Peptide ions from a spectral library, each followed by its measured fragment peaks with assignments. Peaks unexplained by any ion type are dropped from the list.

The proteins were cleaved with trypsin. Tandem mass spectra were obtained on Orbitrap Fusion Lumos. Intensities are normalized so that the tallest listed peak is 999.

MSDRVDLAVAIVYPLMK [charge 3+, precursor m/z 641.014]
104.052; 64 immonium M
129.101; 21 y1-H2O
136.075; 32 immonium Y
143.117; 26 int AV-CO
147.112; 23 y1
157.133; 75 int LA-CO
171.112; 34 int AV
183.149; 50 int PL-CO
185.127; 50 int LA
185.165; 43 int IV-CO
211.142; 87 int PL
213.158; 19 int IV
260.141; 24 y2-H2O
261.123; 32 y2-NH3
278.152; 106 y2
284.197; 59 int LAV
342.183; 59 int PLM
352.655; 23 b6++
374.208; 58 y3-NH3
391.235; 44 y3
409.198; 33 b7++
444.715; 65 b8++
470.279; 30 y4-H2O
473.273; 30 int IVYP
488.289; 634 y4
494.249; 53 b9++
651.352; 343 y5
704.301; 222 b6
750.422; 418 y6
757.386; 89 b14-NH3++
817.385; 236 b7
863.504; 213 y7
888.423; 999 b8
934.545; 224 y8
987.497; 296 b9
1030.536; 53 a10
1058.528; 414 b10
ID confidence: very strong

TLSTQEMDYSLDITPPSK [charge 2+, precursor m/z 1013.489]
101.071; 35 immonium Q
129.102; 16 y1-H2O
136.075; 19 immonium Y
147.113; 16 y1
161.092; 17 int ST-CO
171.077; 45 int ST-H2O
171.112; 13 int TP-CO
187.144; 251 a2
189.086; 31 int ST
199.107; 13 int TP
201.123; 12 int LS
212.103; 15 int TQ-H2O
215.139; 126 b2
230.113; 55 int TQ
234.145; 32 y2
247.073; 12 int MD
251.101; 16 int YS
258.108; 39 int QE
282.145; 21 int PPS
284.160; 40 b3-H2O
299.132; 32 int STQ-H2O
302.171; 33 b3
313.186; 24 y3-H2O
317.145; 20 int STQ
330.165; 14 int DIT
331.197; 171 y3
359.154; 33 int TQE
366.127; 14 int DYS
385.206; 35 b4-H2O
410.237; 72 y4-H2O
428.249; 999 y4
446.186; 31 int STQE
479.215; 19 int DYSL
511.288; 21 y5-H2O
513.266; 15 b5-H2O
529.296; 175 y5
757.410; 61 y7
870.495; 26 y8
957.524; 73 y9
1120.581; 45 y10
1235.604; 72 y11
1366.650; 52 y12
1495.698; 26 y13
ID confidence: very strong

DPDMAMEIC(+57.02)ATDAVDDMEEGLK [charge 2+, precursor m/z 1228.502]
104.052; 42 immonium M
129.102; 43 y1-H2O
147.113; 68 y1
175.090; 39 int MA-CO
185.092; 106 a2
203.085; 87 int MA
213.087; 392 b2
219.080; 45 int DM-CO
247.074; 61 int DM
261.090; 129 int ME
288.119; 42 int ATD
310.103; 109 b3-H2O
317.218; 198 y3
318.111; 89 int DMA
328.114; 999 b3
344.127; 214 int PDM
415.165; 232 int PDMA
428.251; 71 y4-H2O
431.160; 131 a4
441.142; 39 b4-H2O
446.261; 239 y4
447.156; 47 int MEEG
448.151; 100 int C(+57.02)ATD
459.154; 302 b4
502.199; 116 a5
512.182; 124 b5-H2O
530.191; 882 b5
546.205; 91 int PDMAM
575.304; 180 y5
661.232; 355 b6
675.250; 124 int PDMAME
706.343; 344 y6
772.271; 65 b7-H2O
790.274; 500 b7
821.370; 348 y7
903.355; 116 b8
936.396; 433 y8
1035.467; 151 y9
1106.501; 306 y10
1221.525; 192 y11
1322.579; 245 y12
1393.614; 225 y13
1535.633; 68 y14-H2O
1553.644; 350 y14
1666.731; 158 y15
ID confidence: very strong

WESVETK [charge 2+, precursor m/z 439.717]
102.055; 83 immonium E
129.102; 802 y1-H2O
130.086; 291 y1-NH3
147.113; 453 y1
159.091; 999 immonium W
230.149; 161 y2-H2O
248.160; 730 y2
288.135; 93 a2
298.140; 99 int ESV-H2O
316.151; 101 int ESV
359.192; 470 y3-H2O
431.203; 100 precursor-NH3++
476.272; 150 y4
545.294; 59 y5-H2O
563.302; 534 y5
674.333; 374 y6-H2O
692.345; 589 y6
ID confidence: very strong

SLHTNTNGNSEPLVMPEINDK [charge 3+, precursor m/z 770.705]
102.055; 51 immonium E
110.071; 68 immonium H
129.102; 102 y1-H2O
173.128; 36 a2
183.149; 253 int PL-CO
199.071; 65 int SE-H2O
211.144; 297 int PL
217.082; 39 int SE
227.102; 124 int EP
262.139; 40 y2
310.212; 191 int PLV
338.181; 104 b3
340.184; 96 int EPL
376.182; 181 y3
441.254; 44 int PLVM
454.229; 53 int PEIN
489.267; 176 y4
535.266; 36 b5-H2O
553.276; 66 b5
569.253; 163 b11-H2O++
636.308; 54 b6-H2O
697.359; 44 y6-H2O
698.341; 46 y6-NH3
715.361; 999 y6
768.361; 77 b7
825.383; 76 b8
828.388; 48 y7-H2O
846.401; 490 y7
922.397; 41 b9-NH3
939.424; 106 b9
945.470; 364 y8
1008.445; 251 b10-H2O
1026.465; 142 b10
1058.555; 92 y9
1137.479; 164 b11-H2O
1155.614; 81 y10
ID confidence: very strong